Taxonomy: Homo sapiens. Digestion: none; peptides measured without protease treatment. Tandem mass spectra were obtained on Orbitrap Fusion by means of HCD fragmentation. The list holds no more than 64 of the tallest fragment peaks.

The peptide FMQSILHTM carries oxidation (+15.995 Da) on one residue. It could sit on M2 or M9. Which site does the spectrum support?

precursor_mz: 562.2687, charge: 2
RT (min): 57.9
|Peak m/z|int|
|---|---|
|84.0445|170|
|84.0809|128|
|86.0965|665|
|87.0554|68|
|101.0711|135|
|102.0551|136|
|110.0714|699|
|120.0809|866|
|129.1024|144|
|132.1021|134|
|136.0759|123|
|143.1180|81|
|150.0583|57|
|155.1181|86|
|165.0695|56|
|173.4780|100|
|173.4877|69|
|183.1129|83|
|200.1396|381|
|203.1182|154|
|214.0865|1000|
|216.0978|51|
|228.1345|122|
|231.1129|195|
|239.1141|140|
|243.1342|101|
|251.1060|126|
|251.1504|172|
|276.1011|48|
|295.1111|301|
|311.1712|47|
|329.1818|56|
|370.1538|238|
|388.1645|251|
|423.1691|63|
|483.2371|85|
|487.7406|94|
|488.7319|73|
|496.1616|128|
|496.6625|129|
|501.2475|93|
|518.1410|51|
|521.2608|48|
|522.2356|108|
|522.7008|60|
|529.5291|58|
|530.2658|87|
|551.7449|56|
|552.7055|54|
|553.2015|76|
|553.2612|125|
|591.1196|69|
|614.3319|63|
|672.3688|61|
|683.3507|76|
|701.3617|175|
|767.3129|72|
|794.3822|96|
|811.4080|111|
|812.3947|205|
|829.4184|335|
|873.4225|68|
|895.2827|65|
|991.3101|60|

The site of modification is M2; the peptide is FM[Oxidation]QSILHTM. The assignment to M2 agrees with b2+ at 295.1111, y3+ at 388.1645 and y7+ at 829.4184, while the assignment to M9 does not.

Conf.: confident, 99%
Matched peaks: 84.0445 = imm Q-NH3 | 86.0965 = imm L/I | 101.0711 = imm Q | 110.0714 = imm H | 120.0809 = imm F | 150.0583 = y1+ | 216.0978 = int(QS) | 231.1129 = b2-CH4SO+ | 239.1141 = int(HT) | 251.1060 = y2+ | 251.1504 = int(LH) | 276.1011 = int(M[Oxidation]Q) | 295.1111 = b2+ | 311.1712 = int(QSI-H2O) | 329.1818 = int(QSI) | 370.1538 = y3-H2O+ | 388.1645 = y3+ | 423.1691 = b3+ | 483.2371 = y4-H2O+ | 487.7406 = b8++ | 488.7319 = y8++ | 501.2475 = y4+ | 530.2658 = precursor-CH4SO++ | 553.2612 = precursor-H2O++ | 614.3319 = y5+ | 672.3688 = b6-CH4SO+ | 683.3507 = y6-H2O+ | 701.3617 = y6+ | 811.4080 = y7-H2O+ | 812.3947 = y7-NH3+ | 829.4184 = y7+ | 873.4225 = b7+